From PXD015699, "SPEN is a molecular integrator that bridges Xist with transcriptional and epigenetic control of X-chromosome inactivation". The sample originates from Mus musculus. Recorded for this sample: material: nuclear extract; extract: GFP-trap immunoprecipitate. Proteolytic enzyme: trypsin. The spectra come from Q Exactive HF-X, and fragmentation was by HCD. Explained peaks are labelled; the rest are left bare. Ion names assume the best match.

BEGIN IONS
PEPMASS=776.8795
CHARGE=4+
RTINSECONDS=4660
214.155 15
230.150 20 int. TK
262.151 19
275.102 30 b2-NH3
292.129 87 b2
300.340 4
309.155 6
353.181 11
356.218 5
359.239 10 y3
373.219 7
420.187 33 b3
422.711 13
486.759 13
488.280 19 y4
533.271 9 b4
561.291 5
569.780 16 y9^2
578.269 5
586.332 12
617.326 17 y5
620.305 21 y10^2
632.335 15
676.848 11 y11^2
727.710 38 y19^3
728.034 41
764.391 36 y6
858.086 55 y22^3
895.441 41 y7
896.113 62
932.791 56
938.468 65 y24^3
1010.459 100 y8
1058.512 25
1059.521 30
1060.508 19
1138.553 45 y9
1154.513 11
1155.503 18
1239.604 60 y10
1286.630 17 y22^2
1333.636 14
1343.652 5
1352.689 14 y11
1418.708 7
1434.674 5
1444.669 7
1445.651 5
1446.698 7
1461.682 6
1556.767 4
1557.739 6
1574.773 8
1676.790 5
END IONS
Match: YQQLFEDIRGQSDTAITKDMFEEALR (prob. 0.99)
Chemical formula: C135H210N36O46S; Calculated mass: 3103.4921 Da; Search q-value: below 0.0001; Protein: DNA replication licensing factor MCM4 (Mcm4, P49717); Protein positions: 819-844; Taxon: Mus musculus; Neutral mass: 3103.489 Da; Order not shown by the fragments: Y1-Q2, F5-D7, I8-A15, A24-R26